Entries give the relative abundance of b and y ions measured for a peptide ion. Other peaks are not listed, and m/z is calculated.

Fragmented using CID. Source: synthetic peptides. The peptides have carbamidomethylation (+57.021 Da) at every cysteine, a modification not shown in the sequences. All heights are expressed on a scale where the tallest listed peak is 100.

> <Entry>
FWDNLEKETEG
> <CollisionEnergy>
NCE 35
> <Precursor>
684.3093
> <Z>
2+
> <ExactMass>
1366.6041
|m/z|INTENSITY %|Ion|
|:---|:---|:---|
|205.082|2|y2|
|282.137|2|y5(2+)|
|306.130|14|y3|
|334.155|15|b2|
|403.201|1|y7(2+)|
|435.172|4|y4|
|449.182|12|b3|
|460.222|1|y8(2+)|
|467.227|1|b7(2+)|
|517.735|2|y9(2+)|
|531.748|4|b8(2+)|
|563.225|26|b4|
|563.267|26|y5|
|582.272|18|b9(2+)|
|610.775|3|y10(2+)|
|646.793|100|b10(2+)|
|676.309|26|b5|
|692.310|11|y6|
|805.352|23|b6|
|805.394|23|y7|
|919.437|13|y8|
|933.446|7|b7|
|1034.464|36|y9|
|1062.489|15|b8|
|1163.537|29|b9|
|1220.543|1|y10|

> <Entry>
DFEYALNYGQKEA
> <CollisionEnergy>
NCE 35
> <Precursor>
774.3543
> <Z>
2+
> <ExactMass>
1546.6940
|m/z|INTENSITY %|Ion|
|:---|:---|:---|
|263.103|2|b2|
|347.193|4|y3|
|348.172|3|y6(2+)|
|392.145|4|b3|
|405.193|1|y7(2+)|
|475.251|1|y4|
|497.254|1|y9(2+)|
|532.273|5|y5|
|555.209|4|b4|
|626.246|9|b5|
|643.307|2|y11(2+)|
|665.309|29|b11(2+)|
|695.336|7|y6|
|716.841|7|y12(2+)|
|729.830|100|b12(2+)|
|739.330|18|b6|
|809.379|4|y7|
|853.373|5|b7|
|922.463|4|y8|
|993.500|3|y9|
|1016.436|7|b8|
|1073.457|3|b9|
|1156.563|1|y10|
|1201.516|10|b10|
|1285.606|1|y11|
|1329.611|5|b11|

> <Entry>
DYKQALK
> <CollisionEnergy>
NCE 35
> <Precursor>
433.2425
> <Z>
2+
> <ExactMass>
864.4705
|m/z|INTENSITY %|Ion|
|:---|:---|:---|
|147.113|5|y1|
|230.150|1|y4(2+)|
|260.197|3|y2|
|268.129|1|b4(2+)|
|279.098|1|b2|
|294.197|1|y5(2+)|
|303.648|1|b5(2+)|
|331.234|2|y3|
|360.190|1|b6(2+)|
|375.729|100|y6(2+)|
|407.193|1|b3|
|459.293|8|y4|
|535.251|1|b4|
|587.388|11|y5|
|606.288|4|b5|
|719.372|8|b6|
|750.451|1|y6|

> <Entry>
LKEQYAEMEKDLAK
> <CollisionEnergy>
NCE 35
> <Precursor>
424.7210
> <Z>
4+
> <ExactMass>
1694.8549
|m/z|INTENSITY %|Ion|
|:---|:---|:---|
|121.597|1|b2(2+)|
|147.113|5|y1|
|166.121|1|y3(2+)|
|186.118|2|b3(2+)|
|192.123|1|y5(3+)|
|218.150|4|y2|
|223.634|3|y4(2+)|
|235.138|4|y6(3+)|
|242.186|6|b2|
|250.147|3|b4(2+)|
|278.818|1|y7(3+)|
|287.682|2|y5(2+)|
|321.832|3|y8(3+)|
|331.234|16|y3|
|331.679|16|b5(2+)|
|352.203|4|y6(2+)|
|367.198|6|b6(2+)|
|371.229|3|b3|
|399.866|7|y10(3+)|
|417.541|21|b10(3+)|
|417.723|21|y7(2+)|
|431.719|2|b7(2+)|
|442.552|2|y11(3+)|
|446.261|8|y4|
|455.883|1|b11(3+)|
|482.244|29|y8(2+)|
|485.566|1|y12(3+)|
|497.239|4|b8(2+)|
|499.287|9|b4|
|517.763|76|y9(2+)|
|528.264|100|y13(3+)|
|561.760|1|b9(2+)|
|574.356|3|y5|
|599.295|26|y10(2+)|
|625.808|1|b10(2+)|
|662.351|4|b5|
|663.324|3|y11(2+)|
|683.321|4|b11(2+)|
|703.398|4|y6|
|727.845|6|y12(2+)|
|733.388|2|b6|
|739.863|6|b12(2+)|
|834.439|1|y7|
|862.430|1|b7|
|963.482|1|y8|
|993.471|1|b8|
|1034.519|1|y9|
|1122.514|1|b9|

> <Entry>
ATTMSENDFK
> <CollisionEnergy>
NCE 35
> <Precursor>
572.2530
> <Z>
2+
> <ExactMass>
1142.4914
|m/z|INTENSITY %|Ion|
|:---|:---|:---|
|173.092|8|b2|
|274.140|10|b3|
|294.181|21|y2|
|326.650|1|y5(2+)|
|370.167|1|y6(2+)|
|405.180|8|b4|
|409.208|6|y3|
|435.687|1|y7(2+)|
|486.211|75|y8(2+)|
|492.212|7|b5|
|523.251|14|y4|
|536.734|13|y9(2+)|
|621.255|3|b6|
|652.294|20|y5|
|735.298|2|b7|
|739.326|100|y6|
|850.325|21|b8|
|870.366|33|y7|
|971.414|66|y8|
|997.393|12|b9|
|1072.462|1|y9|

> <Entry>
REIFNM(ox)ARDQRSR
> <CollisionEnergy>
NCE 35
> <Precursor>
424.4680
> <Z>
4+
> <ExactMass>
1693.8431
|m/z|INTENSITY %|Ion|
|:---|:---|:---|
|140.089|1|y3(3+)|
|175.119|1|y1|
|209.630|1|y3(2+)|
|262.151|1|y2|
|273.655|75|b4(2+)|
|273.659|75|y4(2+)|
|286.151|1|b2|
|296.830|1|y7(3+)|
|331.172|1|y5(2+)|
|345.512|1|b8(3+)|
|345.842|1|y8(3+)|
|383.854|1|b9(3+)|
|383.856|1|y9(3+)|
|399.235|1|b3|
|404.195|1|b6(2+)|
|418.252|1|y3|
|439.713|1|b7(2+)|
|444.742|1|y7(2+)|
|470.574|1|y11(3+)|
|478.574|1|b11(3+)|
|507.584|1|b12(3+)|
|513.588|1|y12(3+)|
|517.764|1|b8(2+)|
|518.259|1|y8(2+)|
|546.303|1|b4|
|546.311|1|y4|
|575.277|100|b9(2+)|
|575.281|100|y9(2+)|
|648.815|1|y10(2+)|
|660.346|1|b5|
|661.338|1|y5|
|705.357|1|y11(2+)|
|769.878|1|y12(2+)|
|807.382|1|b6|
|878.419|1|b7|

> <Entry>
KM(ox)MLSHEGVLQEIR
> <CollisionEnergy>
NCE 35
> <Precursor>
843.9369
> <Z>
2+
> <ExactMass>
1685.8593
|m/z|INTENSITY %|Ion|
|:---|:---|:---|
|276.138|2|b2|
|288.203|18|y2|
|407.178|2|b3|
|417.246|7|y3|
|437.202|1|b7(2+)|
|472.264|1|y8(2+)|
|515.246|1|b9(2+)|
|520.262|4|b4|
|540.793|5|y9(2+)|
|545.304|14|y4|
|584.309|7|y10(2+)|
|607.294|4|b5|
|635.818|2|b11(2+)|
|640.852|6|y11(2+)|
|658.388|30|y5|
|700.339|3|b12(2+)|
|706.372|12|y12(2+)|
|744.353|10|b6|
|757.457|9|y6|
|779.889|100|y13(2+)|
|814.478|83|y7|
|873.396|17|b7|
|930.417|2|b8|
|943.521|38|y8|
|1029.486|13|b9|
|1080.580|49|y9|
|1142.570|7|b10|
|1167.612|62|y10|
|1270.628|5|b11|
|1280.696|18|y11|
|1399.671|18|b12|
|1411.736|19|y12|
|1512.755|9|b13|
|1558.772|1|y13|

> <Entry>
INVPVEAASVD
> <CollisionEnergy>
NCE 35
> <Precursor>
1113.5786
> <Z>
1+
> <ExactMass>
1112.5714
|m/z|INTENSITY %|Ion|
|:---|:---|:---|
|320.145|1|y3|
|327.203|1|b3|
|391.182|1|y4|
|424.255|1|b4|
|462.219|1|y5|
|523.324|2|b5|
|591.262|4|y6|
|652.366|6|b6|
|690.330|1|y7|
|723.404|11|b7|
|787.383|28|y8|
|794.441|30|b8|
|881.473|23|b9|
|886.452|7|y9|
|980.541|100|b10|
|1000.495|1|y10|

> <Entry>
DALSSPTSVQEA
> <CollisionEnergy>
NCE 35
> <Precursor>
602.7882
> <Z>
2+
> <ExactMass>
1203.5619
|m/z|INTENSITY %|Ion|
|:---|:---|:---|
|187.071|9|b2|
|219.098|8|y2|
|300.155|23|b3|
|347.156|32|y3|
|387.187|39|b4|
|446.225|14|y4|
|474.219|35|b5|
|533.257|25|y5|
|571.272|22|b6|
|634.304|4|y6|
|672.320|23|b7|
|731.357|100|y7|
|759.352|14|b8|
|818.389|58|y8|
|858.420|48|b9|
|905.421|37|y9|
|986.479|57|b10|
|1018.505|5|y10|
|1115.521|5|b11|

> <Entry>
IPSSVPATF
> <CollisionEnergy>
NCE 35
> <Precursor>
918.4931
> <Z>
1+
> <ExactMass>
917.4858
|m/z|INTENSITY %|Ion|
|:---|:---|:---|
|267.134|5|y2|
|298.176|1|b3|
|338.171|1|y3|
|385.208|3|b4|
|435.224|100|y4|
|484.277|96|b5|
|534.292|6|y5|
|581.329|2|b6|
|621.324|2|y6|
|652.366|13|b7|
|708.356|2|y7|
|753.414|25|b8|
|805.409|13|y8|

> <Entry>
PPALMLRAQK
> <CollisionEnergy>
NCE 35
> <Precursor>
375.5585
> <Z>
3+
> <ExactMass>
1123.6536
|m/z|INTENSITY %|Ion|
|:---|:---|:---|
|138.089|1|y2(2+)|
|147.113|2|y1|
|195.113|1|b2|
|251.658|1|y4(2+)|
|266.150|1|b3|
|275.171|1|y2|
|308.200|1|y5(2+)|
|346.208|1|y3|
|379.234|1|b4|
|390.233|2|b7(2+)|
|425.752|1|b8(2+)|
|430.263|4|y7(2+)|
|465.781|7|y8(2+)|
|489.781|8|b9(2+)|
|502.310|1|y4|
|510.274|2|b5|
|514.308|100|y9(2+)|
|615.394|1|y5|
|623.359|1|b6|
|746.434|2|y6|
|779.460|1|b7|
|850.497|1|b8|
|859.518|1|y7|
|930.555|1|y8|